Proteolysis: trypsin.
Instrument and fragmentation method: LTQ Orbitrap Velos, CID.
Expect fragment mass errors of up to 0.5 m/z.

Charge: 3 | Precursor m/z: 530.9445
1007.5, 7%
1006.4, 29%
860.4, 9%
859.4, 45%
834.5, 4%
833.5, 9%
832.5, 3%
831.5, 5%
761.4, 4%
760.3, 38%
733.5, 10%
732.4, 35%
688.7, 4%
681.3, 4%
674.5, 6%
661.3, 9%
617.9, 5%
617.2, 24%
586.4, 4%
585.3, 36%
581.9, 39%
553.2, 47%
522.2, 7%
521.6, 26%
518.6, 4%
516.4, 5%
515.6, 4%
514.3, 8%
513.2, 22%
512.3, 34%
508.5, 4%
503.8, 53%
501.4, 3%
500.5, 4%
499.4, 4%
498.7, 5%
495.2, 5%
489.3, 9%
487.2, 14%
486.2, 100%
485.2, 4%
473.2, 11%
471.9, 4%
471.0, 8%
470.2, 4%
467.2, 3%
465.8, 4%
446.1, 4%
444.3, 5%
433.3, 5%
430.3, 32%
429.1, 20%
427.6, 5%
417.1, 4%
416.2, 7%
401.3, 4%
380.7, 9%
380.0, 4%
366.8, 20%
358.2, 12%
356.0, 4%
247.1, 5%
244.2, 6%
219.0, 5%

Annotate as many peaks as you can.
y2 +PK: 244.2
y3 +N: 358.2
y4 +A: 429.1
y5 +G: 486.2
y6 +V: 585.3
y7 +F: 732.4
y7^2: 366.8
y8 +V: 831.5
y9^2 +V: 465.8
b4: 433.3
b6 +VE: 661.3
b7 +V: 760.3
b7^2: 380.7
b8 +V: 859.4
b8^2: 430.3
b9 +F: 1006.4
b9^2: 503.8
b10^2 +V: 553.2
b11^2 +G: 581.9
b12^2 +A: 617.2
y5 13C: 487.2
y6 13C: 586.4
y7 13C: 733.5
b7 13C: 761.4
b8 13C: 860.4
b9 13C: 1007.5

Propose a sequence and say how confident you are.
M(ox)GEVVEVVFVGANPK
Estimated confidence: secure

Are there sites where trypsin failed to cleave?
Zero missed sites.

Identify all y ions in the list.
y2, y3, y4, y5, y6, y7, y8 and y9.